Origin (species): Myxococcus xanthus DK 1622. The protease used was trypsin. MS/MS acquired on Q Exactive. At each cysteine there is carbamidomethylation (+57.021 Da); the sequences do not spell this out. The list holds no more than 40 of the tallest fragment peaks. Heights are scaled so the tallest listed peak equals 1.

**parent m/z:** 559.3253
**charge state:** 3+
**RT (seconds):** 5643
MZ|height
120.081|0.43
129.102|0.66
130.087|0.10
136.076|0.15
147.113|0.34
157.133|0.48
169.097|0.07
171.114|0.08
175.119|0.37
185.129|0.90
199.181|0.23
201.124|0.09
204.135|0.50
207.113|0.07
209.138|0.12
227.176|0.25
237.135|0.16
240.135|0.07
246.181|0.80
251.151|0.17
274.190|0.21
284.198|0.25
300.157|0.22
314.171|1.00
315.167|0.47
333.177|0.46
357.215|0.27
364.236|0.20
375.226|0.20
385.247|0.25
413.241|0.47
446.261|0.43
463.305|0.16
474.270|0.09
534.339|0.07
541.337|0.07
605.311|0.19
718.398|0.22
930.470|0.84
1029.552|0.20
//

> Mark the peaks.
y1 +R 175.119
y2 +V 274.190
y4 +AE 474.270
y5 +M 605.311
y6 +I 718.398
y8 +PD 930.470
y9 +V 1029.552
b2 +IA 185.129
b3 +V 284.198
a2 157.133
int(AEV) 300.157
int(LLH) 364.236
int(VLLH) 463.305

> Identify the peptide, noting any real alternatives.
IAVLLHVPDIMAEVR - 99%

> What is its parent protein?
Gliding motility regulatory protein (frzE, P18769), residues 630 to 644 (other genes whose proteins hold it: 2).

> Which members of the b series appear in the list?
b2 and b3.

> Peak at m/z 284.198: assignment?
For m/z 284.198, the assignment is b3: the first 3 residues (IAV), charge 1+.